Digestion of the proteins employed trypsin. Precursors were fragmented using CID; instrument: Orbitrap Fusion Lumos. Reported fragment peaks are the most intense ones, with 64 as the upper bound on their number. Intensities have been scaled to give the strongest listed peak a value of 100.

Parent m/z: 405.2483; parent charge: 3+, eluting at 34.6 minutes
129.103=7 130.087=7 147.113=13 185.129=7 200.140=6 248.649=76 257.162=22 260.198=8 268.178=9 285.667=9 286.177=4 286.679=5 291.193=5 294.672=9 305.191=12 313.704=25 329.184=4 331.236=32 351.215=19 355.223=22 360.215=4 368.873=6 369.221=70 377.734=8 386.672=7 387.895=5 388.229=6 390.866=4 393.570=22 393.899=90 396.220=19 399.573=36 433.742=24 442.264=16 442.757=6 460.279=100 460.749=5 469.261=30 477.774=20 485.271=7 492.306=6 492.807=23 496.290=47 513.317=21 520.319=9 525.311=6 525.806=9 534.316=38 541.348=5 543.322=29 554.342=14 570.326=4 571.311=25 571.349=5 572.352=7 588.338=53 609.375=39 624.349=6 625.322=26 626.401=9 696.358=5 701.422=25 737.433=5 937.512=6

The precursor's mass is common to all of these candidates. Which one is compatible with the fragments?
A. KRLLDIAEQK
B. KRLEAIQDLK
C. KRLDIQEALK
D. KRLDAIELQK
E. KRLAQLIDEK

C, peptide KRLDIQEALK.

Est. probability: 0.99
Explained peaks:
- 129.10: y_1-18
- 130.09: y_1-17
- 147.11: y_1
- 185.13: int(AL)
- 248.65: b_4-17^2
- 257.16: b_4^2
- 260.20: y_2
- 268.18: b_2-17
- 285.67: y_5-18^2
- 294.67: y_5^2
- 305.19: b_5-17^2
- 313.70: b_5^2
- 331.24: y_3
- 351.22: y_6^2
- 369.22: b_6-17^2
- 377.73: b_6^2
- 399.57: prec-17^3
- 433.74: b_7-17^2
- 442.26: y_4-18
- 460.28: y_4
- 469.26: b_8-17^2
- 477.77: b_8^2
- 496.29: b_4-17
- 513.32: b_4
- 525.31: b_9-18^2
- 525.81: b_9-17^2
- 534.32: b_9^2
- 543.32: y_9^2
- 570.33: y_5-18
- 571.31: y_5-17
- 588.34: y_5
- 609.38: b_5-17
- 626.40: b_5
- 701.42: y_6
- 737.43: b_6-17
- 937.51: b_8-17